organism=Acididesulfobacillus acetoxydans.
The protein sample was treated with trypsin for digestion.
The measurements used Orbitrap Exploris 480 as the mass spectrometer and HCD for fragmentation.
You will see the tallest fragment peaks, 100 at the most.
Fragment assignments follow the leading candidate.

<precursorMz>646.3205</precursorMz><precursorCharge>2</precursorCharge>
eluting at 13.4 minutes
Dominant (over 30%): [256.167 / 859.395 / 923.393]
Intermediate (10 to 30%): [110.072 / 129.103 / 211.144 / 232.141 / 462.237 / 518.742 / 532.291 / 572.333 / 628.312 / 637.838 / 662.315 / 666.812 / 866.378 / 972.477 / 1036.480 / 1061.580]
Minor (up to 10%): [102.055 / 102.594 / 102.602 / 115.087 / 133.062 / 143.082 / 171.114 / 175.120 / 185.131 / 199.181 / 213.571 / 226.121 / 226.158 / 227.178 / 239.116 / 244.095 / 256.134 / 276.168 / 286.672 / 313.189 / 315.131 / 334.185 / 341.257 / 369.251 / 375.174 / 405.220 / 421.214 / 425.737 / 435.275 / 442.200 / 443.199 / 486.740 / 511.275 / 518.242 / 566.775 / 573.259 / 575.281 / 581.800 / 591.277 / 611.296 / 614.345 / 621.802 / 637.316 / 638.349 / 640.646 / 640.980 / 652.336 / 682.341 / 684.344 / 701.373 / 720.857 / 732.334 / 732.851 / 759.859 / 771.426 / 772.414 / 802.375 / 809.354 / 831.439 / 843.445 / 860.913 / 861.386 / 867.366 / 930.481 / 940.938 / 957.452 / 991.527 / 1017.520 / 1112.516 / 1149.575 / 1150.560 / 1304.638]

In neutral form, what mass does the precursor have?
The neutral mass is 1290.626 Da, from (m/z − 1.00728) × 2.

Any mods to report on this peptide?
Yes. Mods: oxidation on M7.

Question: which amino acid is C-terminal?
R = arginine.

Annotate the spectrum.
imm E 102.06; a(2) 115.09; b(2) 143.08; int(LG) 171.11; y(1) 175.12; int(AL) 185.13; int(LL-28) 199.18; int(LL) 227.18; b(3) 256.17; y(2) 276.17; a(4) 341.26; b(4) 369.25; int(LGGM[Oxidation]) 375.17; y(4) 462.24; y(10)-64(2+) 486.74; y(10)(2+) 518.74; y(11)-17(2+) 566.78; y(5)-18 573.26; y(11)(2+) 575.28; y(5) 591.28; p-18(2+) 637.32; y(6) 662.32; b(8) 701.37; y(8)-64 802.38; y(7) 809.35; y(9)-64 859.40; y(8) 866.38; y(9) 923.39; y(10)-64 972.48; y(10) 1036.48; y(11) 1149.58

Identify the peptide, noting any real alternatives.
AALLGGM[Oxidation]AEGETR [0.99]

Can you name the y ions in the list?
y1, y2, y4, y5, y6, y7, y8, y9, y10 and y11.

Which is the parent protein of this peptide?
3-phosphoshikimate 1-carboxyvinyltransferase (aroA, A0A8S0W8S4), residues 28 to 40.

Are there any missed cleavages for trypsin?
Missed cleavages: none.